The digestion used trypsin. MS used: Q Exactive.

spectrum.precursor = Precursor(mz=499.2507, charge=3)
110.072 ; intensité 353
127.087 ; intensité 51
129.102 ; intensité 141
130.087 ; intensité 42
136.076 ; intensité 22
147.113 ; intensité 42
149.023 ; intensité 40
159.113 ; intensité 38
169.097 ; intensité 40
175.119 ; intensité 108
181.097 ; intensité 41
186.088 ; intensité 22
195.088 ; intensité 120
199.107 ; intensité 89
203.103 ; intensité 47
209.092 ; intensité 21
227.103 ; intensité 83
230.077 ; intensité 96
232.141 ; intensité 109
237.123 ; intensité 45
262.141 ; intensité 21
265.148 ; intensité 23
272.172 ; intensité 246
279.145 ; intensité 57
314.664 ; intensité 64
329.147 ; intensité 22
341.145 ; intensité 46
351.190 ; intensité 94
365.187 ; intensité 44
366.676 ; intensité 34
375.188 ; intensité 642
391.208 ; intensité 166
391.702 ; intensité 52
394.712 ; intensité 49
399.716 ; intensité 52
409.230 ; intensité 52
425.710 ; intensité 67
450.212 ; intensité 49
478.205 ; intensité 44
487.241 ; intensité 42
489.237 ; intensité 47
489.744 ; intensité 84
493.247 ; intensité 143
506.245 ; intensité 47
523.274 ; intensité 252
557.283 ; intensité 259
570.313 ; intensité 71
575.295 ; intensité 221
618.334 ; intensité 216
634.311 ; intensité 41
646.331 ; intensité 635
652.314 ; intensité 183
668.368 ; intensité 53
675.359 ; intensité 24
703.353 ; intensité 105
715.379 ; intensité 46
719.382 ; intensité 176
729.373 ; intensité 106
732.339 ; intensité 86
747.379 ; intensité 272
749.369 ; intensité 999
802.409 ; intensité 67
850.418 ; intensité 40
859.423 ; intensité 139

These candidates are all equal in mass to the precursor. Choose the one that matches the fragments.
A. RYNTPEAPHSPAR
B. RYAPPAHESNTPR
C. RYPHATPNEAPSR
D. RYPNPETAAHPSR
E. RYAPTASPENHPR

The peptide is RYAPTASPENHPR (E).

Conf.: confident
Matched peaks: y6 = 749.369, y6 2+ = 375.188, imm. H = 110.072, b7 = 747.379, y4 = 523.274, y2 = 272.172, y5 = 652.314, a7 = 719.382, b3 = 391.208, prec-H2O 3+ = 493.247, y1 = 175.119, b7-H2O = 729.373, internal-PT = 199.107, y6-NH3 = 732.339, internal-PE = 227.103, y3 = 409.230, y4-NH3 = 506.245, internal-PEN = 341.145, internal-PENH = 478.205, b7-H2O 2+ = 365.187, b9 2+ = 487.241, internal-PT-H2O = 181.097, y5-H2O = 634.311, internal-AP = 169.097, y6-NH3 2+ = 366.676, imm. Y = 136.076, y4 2+ = 262.141, internal-PE-H2O = 209.092